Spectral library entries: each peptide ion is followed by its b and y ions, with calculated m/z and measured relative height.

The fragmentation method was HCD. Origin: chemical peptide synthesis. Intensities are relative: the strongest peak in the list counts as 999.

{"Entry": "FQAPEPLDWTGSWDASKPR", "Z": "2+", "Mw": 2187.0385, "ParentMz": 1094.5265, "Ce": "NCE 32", "m_z": [175.119,272.172,400.267,487.299,558.336,673.363,703.328,808.397,859.442,898.430,921.444,946.474,956.963,1003.496,1104.543,1290.623,1405.650,1615.786,1841.882,1912.919], "i": [97,589,145,142,699,220,67,923,173,37,583,193,324,694,999,665,319,665,144,37], "annotation": ["y1","y2","y3","y4","y5","y6","y12++","y14++","y7","b8","y16++","y8","y17++","y9","y10","y11","y12","y14","y16","y17"]}

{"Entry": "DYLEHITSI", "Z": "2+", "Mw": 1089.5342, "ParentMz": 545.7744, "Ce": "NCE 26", "m_z": [110.071,132.102,219.134,279.098,320.182,392.182,436.711,488.261,570.325,658.283,699.367,771.367,812.451,872.415,959.447], "i": [26,555,999,750,80,85,79,38,172,318,332,415,993,735,344], "annotation": ["imm. H","y1","y2","b2","y3","b3","b7++","y8++","y5","b5","y6","b6","y7","b7","b8"]}

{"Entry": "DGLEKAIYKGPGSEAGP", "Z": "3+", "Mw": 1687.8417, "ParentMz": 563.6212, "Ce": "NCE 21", "m_z": [116.071,173.092,244.129,286.140,415.182,445.735,481.733,509.782,538.293,543.277,614.314,615.330,658.846,671.299,702.362,723.367,727.398,758.886,787.396,799.394,890.462,1018.557], "i": [558,523,89,25,26,7,11,18,22,13,39,24,29,21,29,306,131,662,999,14,78,8], "annotation": ["y1","y2","y3","b3","b4","b8++","y10++","b9++","b10++","b5","b6","b12++","b13++","y8","y14++","b14++","b7","b15++","b16++","y9","b8","b9"]}

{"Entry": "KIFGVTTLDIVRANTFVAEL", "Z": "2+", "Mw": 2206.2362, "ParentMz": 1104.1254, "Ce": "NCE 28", "m_z": [242.186,389.255,431.250,446.276,545.345,646.392,747.440,815.470,860.524,889.004,938.538,974.057,975.551,1020.547,1038.578,1088.635,1119.616,1187.703,1232.700,1343.805,1347.727], "i": [79,142,40,41,382,161,105,99,140,469,999,750,196,176,957,82,93,103,147,46,145], "annotation": ["b2","b3","y4","b4","b5","b6","b7","b15++","b8","b16++","b17++","b18++","b9","y9","b19++","b10","y10","b11","y11","b12","y12"]}

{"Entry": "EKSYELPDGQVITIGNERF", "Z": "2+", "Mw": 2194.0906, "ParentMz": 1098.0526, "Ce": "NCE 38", "m_z": [258.145,322.187,345.177,451.230,508.240,622.294,637.283,735.378,836.426,949.510,1048.579,1233.659,1348.686,1445.738,1558.822], "i": [235,183,93,52,50,259,62,67,253,220,122,737,115,999,173], "annotation": ["b2","y2","b3","y3","b4","y5","b5","y6","y7","y8","y9","y11","y12","y13","y14"]}

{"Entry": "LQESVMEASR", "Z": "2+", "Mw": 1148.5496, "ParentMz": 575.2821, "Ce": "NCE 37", "m_z": [175.119,242.150,262.151,333.188,371.193,462.231,593.271,692.340,779.372,908.414,1036.473], "i": [168,442,62,201,55,171,398,154,537,999,55], "annotation": ["y1","b2","y2","y3","b3","y4","y5","y6","y7","y8","y9"]}

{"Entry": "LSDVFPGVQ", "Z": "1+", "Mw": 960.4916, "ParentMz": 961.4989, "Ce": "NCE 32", "m_z": [147.076,201.123,246.145,303.166,316.150,400.219,415.219,547.287,562.287,659.340,716.361,815.430], "i": [85,15,100,52,155,999,75,130,27,5,26,11], "annotation": ["y1","b2","y2","y3","b3","y4","b4","y5","b5","b6","b7","b8"]}

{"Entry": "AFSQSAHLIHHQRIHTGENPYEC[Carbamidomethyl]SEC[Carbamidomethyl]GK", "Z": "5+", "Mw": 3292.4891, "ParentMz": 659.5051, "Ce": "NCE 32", "m_z": [147.113,204.134,219.113,306.145,364.165,365.169,370.639,434.203,493.208,521.235,565.218,580.240,615.312,641.335,684.349,722.363,729.331,740.270,754.714,869.313,1026.020,1032.376,1083.041], "i": [29,63,130,29,173,25,51,10,71,19,34,171,42,18,89,999,14,288,25,361,27,26,58], "annotation": ["y1","y2","b2","b3","y3","b7++","y6++","b4","y4","b5","y9++","y5","b11++","b17+++","b18+++","b19+++","b7","y6","b20+++","y7","b18++","y8","b19++"]}

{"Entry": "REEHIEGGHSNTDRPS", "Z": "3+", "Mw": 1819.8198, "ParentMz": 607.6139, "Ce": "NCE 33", "m_z": [203.103,276.630,286.151,333.172,359.204,397.693,415.194,426.204,454.715,457.210,474.231,485.720,514.231,523.244,552.253,566.760,575.278,578.753,623.782,635.295,665.337,674.305,689.321,731.819,776.353,794.379,809.869,851.401,908.422,913.412,1027.455,1156.498,1269.582], "i": [139,233,37,121,270,247,107,157,118,441,85,115,345,422,636,244,166,230,121,115,236,54,434,182,999,304,71,99,495,79,273,188,49], "annotation": ["y2","b4++","b2","b5++","y3","b6++","b3","b7++","b8++","y8++","y4","y9++","y10++","b9++","b4","b10++","y5","y11++","b11++","y12++","b5","b12++","y6","b13++","y7","b6","b14++","b7","b8","y8","y10","y11","y12"]}